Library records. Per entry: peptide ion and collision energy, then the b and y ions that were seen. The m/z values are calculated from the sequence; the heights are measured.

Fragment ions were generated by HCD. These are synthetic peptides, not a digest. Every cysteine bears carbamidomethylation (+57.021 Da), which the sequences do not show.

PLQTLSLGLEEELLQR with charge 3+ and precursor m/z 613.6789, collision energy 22
175.119 38 y1
211.144 7 b2
303.178 67 y2
339.203 12 b3
416.262 100 y3
458.740 12 y7++
515.282 8 y8++
529.346 73 y4
553.334 53 b5
640.366 42 b6
658.388 72 y5
753.451 10 b7
787.431 95 y6
810.472 73 b8
916.473 88 y7
923.556 32 b9
1052.599 29 b10
1086.579 10 y9
1181.641 9 b11
1310.684 30 b12

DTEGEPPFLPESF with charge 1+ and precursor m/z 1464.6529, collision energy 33
166.086 2 y1
217.082 1 b2
253.118 2 y2
346.124 1 b3
403.146 1 b4
479.214 25 y4
532.189 2 b5
592.298 10 y5
629.241 2 b6
726.294 2 b7
836.419 8 y7
873.362 17 b8
933.472 100 y8
986.447 29 b9

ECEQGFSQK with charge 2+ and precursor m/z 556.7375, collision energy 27
147.113 29 y1
275.171 5 y2
290.081 12 b2
362.203 50 y3
412.201 3 y7++
419.123 6 b3
492.216 24 y8++
509.272 16 y4
566.293 100 y5
694.352 34 y6
823.394 47 y7

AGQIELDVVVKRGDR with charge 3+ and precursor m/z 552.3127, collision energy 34
129.066 25 b2
175.119 43 y1
252.138 1 y4++
257.124 48 b3
290.146 1 y2
316.185 1 y5++
347.167 3 y3
365.720 4 y6++
370.208 4 b4
415.254 7 y7++
464.788 43 y8++
499.251 1 b5
503.268 1 y4
522.301 32 y9++
578.844 53 y10++
631.363 1 y5
643.365 100 y11++
699.907 72 y12++
730.432 1 y6
763.936 4 y13++
792.447 6 y14++
829.500 1 y7

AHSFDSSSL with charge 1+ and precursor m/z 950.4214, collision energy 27
209.103 78 b2
296.135 62 b3
393.198 8 y4
443.204 23 b4
558.231 100 b5
645.263 69 b6
655.293 14 y6
732.295 54 b7
742.325 51 y7
819.327 54 b8
879.384 34 y8

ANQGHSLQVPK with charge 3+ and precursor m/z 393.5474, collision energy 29
147.113 12 y1
186.087 14 b2
244.166 100 y2
343.234 13 y3
354.675 1 b7++
404.737 10 y7++
433.248 14 y8++
471.293 6 y4
497.277 6 y9++
554.299 15 y10++
584.377 5 y5
671.409 19 y6
808.468 5 y7
836.401 3 b8
865.489 7 y8

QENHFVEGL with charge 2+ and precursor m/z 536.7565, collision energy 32
132.102 100 y1
189.123 100 y2
255.109 3 b4++
258.108 5 b2
318.166 9 y3
328.643 12 b5++
372.151 4 b3
378.177 4 b6++
442.698 3 b7++
509.210 30 b4
656.279 43 b5
755.347 28 b6
884.390 19 b7
941.411 14 b8
944.447 4 y8

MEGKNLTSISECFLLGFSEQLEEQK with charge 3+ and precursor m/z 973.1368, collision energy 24
147.113 6 y1
275.171 5 y2
404.214 16 y3
533.257 19 y4
646.341 10 y5
654.328 9 y11++
673.334 8 b6
749.339 7 b13++
774.381 21 b7
774.399 21 y6
805.881 15 b14++
862.423 13 b15++
864.419 4 y14++
890.934 8 b16++
903.442 15 y7
972.456 4 y16++
990.474 51 y8
1137.542 32 y9
1179.580 4 y20++
1190.572 6 b11
1194.564 100 y10
1236.602 4 y21++
1257.598 6 b22++
1307.648 36 y11
1420.732 8 y12
1497.671 5 b13
1567.800 3 y13
1610.755 5 b14